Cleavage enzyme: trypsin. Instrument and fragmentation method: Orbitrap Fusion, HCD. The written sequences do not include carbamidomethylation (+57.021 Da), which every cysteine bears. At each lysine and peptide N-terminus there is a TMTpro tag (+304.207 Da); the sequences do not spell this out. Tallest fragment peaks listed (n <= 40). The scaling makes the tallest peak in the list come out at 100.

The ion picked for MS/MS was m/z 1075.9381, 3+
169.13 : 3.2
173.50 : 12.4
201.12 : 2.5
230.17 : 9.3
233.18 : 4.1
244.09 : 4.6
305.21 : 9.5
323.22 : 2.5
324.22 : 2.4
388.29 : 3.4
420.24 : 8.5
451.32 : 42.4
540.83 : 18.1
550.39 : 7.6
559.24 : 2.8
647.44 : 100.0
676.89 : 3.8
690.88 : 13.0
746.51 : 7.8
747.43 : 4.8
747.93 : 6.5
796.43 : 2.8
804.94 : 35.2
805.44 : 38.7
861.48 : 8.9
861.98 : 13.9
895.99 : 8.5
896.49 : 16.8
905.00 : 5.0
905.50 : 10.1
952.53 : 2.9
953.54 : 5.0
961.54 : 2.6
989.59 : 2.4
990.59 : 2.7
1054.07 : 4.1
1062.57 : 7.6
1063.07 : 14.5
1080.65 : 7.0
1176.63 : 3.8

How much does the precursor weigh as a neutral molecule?
Using (m/z − 1.00728) × 3, the mass is 3224.792 Da.

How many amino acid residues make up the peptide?
21 residues.

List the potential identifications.
DKLDGNELDLSLSDLNEVPVK
Conf.: near certain, 99%

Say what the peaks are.
y1 = 451.32, y2 = 550.39, y3 = 647.44, y3^2 = 324.22, y4 = 746.51, y6 = 989.59, b1 = 420.24, b4 = 1080.65, b4^2 = 540.83, b7^2 = 690.88, b8^2 = 747.43, b9^2 = 804.94, b10^2 = 861.48, b11^2 = 905.00, b12^2 = 961.54, b14^2 = 1062.57, b9-17^2 = 796.43, b11-18^2 = 895.99, b12-18^2 = 952.53, b14-17^2 = 1054.07, internal LS = 201.12, internal NE = 244.09, tag ion = 305.21, b8^2 M+1 = 747.93, b9^2 M+1 = 805.44, b10^2 M+1 = 861.98, b11-18^2 M+1 = 896.49, b11^2 M+1 = 905.50, y6 M+1 = 990.59, b14^2 M+1 = 1063.07

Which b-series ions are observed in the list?
b1, b4, b7, b8, b9, b10, b11, b12 and b14.

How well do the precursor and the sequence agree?
A theoretical m/z of 1075.9393 puts the error at -1.1 ppm.